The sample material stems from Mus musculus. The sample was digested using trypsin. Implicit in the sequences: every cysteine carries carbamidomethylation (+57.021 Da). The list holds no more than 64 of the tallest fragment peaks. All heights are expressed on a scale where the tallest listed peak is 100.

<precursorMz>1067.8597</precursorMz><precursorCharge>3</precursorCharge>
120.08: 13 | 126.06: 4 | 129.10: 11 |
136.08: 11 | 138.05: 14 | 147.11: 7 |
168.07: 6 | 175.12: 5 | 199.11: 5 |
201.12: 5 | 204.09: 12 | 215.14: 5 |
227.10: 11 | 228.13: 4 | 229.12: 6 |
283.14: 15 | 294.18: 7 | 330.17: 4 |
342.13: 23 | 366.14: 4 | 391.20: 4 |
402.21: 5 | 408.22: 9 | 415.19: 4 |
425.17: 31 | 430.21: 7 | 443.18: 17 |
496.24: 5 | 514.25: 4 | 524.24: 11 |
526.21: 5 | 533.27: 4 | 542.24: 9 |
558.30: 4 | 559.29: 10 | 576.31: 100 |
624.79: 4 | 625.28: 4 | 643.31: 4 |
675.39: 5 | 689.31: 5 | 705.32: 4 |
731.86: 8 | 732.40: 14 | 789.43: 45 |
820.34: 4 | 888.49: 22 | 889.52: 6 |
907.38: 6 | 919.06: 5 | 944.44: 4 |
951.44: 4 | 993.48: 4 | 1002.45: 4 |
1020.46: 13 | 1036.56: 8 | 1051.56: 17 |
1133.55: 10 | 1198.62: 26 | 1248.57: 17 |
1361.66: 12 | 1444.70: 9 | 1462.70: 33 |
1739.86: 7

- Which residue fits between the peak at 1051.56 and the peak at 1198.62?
  For a gap of 147.06, the match is phenylalanine (F), with residue mass 147.07.

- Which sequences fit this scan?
  KGEFAGDDSLLDLTPEDTVFYVGGVPANFK - very high, 99%

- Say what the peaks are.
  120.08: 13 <immonium F> | 126.06: 4 <?> | 129.10: 11 <y_1-H2O> |
136.08: 11 <immonium Y> | 138.05: 14 <?> | 147.11: 7 <y_1> |
168.07: 6 <?> | 175.12: 5 <?> | 199.11: 5 <internal TP> |
201.12: 5 <internal SL> | 204.09: 12 <?> | 215.14: 5 <internal LT> |
227.10: 11 <internal PE> | 228.13: 4 <?> | 229.12: 6 <internal LD> |
283.14: 15 <internal PAN> | 294.18: 7 <y_2> | 330.17: 4 <internal DLT> |
342.13: 23 <internal PED> | 366.14: 4 <?> | 391.20: 4 <y_3-NH3> |
402.21: 5 <?> | 408.22: 9 <y_3> | 415.19: 4 <?> |
425.17: 31 <?> | 430.21: 7 <internal PANF> | 443.18: 17 <internal TPED> |
496.24: 5 <?> | 514.25: 4 <?> | 524.24: 11 <?> |
526.21: 5 <?> | 533.27: 4 <b_5> | 542.24: 9 <internal PEDTV> |
558.30: 4 <?> | 559.29: 10 <y_5-NH3> | 576.31: 100 <y_5> |
624.79: 4 <b_12++> | 625.28: 4 <?> | 643.31: 4 <?> |
675.39: 5 <?> | 689.31: 5 <internal PEDTVF> | 705.32: 4 <b_7> |
731.86: 8 <b_14++> | 732.40: 14 <y_7> | 789.43: 45 <y_8> |
820.34: 4 <b_8> | 888.49: 22 <y_9> | 889.52: 6 <?> |
907.38: 6 <b_9> | 919.06: 5 <?> | 944.44: 4 <?> |
951.44: 4 <?> | 993.48: 4 <b_19-H2O++> | 1002.45: 4 <b_10-H2O> |
1020.46: 13 <b_10> | 1036.56: 8 <?> | 1051.56: 17 <y_10> |
1133.55: 10 <b_11> | 1198.62: 26 <y_11> | 1248.57: 17 <b_12> |
1361.66: 12 <b_13> | 1444.70: 9 <b_14-H2O> | 1462.70: 33 <b_14> |
1739.86: 7 <y_16>

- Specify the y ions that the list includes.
  y1, y2, y3, y5, y7, y8, y9, y10, y11 and y16.

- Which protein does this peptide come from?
  Laminin subunit alpha-4 (Lama4, P97927), residues 958 to 987.